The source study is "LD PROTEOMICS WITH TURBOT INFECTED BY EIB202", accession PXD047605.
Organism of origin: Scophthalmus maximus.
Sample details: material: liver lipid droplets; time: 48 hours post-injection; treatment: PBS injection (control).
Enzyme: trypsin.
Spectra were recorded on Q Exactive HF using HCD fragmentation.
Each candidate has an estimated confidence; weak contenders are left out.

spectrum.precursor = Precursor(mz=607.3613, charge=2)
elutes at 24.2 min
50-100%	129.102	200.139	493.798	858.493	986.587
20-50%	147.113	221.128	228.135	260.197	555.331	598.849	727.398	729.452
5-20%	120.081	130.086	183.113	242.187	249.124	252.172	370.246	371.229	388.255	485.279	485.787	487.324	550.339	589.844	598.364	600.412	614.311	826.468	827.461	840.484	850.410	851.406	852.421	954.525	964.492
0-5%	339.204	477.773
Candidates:
1) NLKEEIVQLK	0.99
Modifications: none; Mass error: +0.2 ppm; Explained intensity: 81%; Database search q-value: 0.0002; Observed mass: 1212.708 Da; Stretches of unproven order: none
Fragment matches:
- y1-H2O, 129.102
- y1-NH3, 130.086
- y1, 147.113
- a2, 200.139
- b2, 228.135
- y2-H2O, 242.187
- y2, 260.197
- b3-NH3, 339.204
- y3-H2O, 370.246
- y3-NH3, 371.229
- y3, 388.255
- y4, 487.324
- y8²⁺, 493.798
- y9²⁺, 550.339
- precursor-NH3²⁺, 598.849
- y5, 600.412
- b5, 614.311
- b6, 727.398
- y6, 729.452
- b7, 826.468
- y7-H2O, 840.484
- y7, 858.493
- b8, 954.525
- y8, 986.587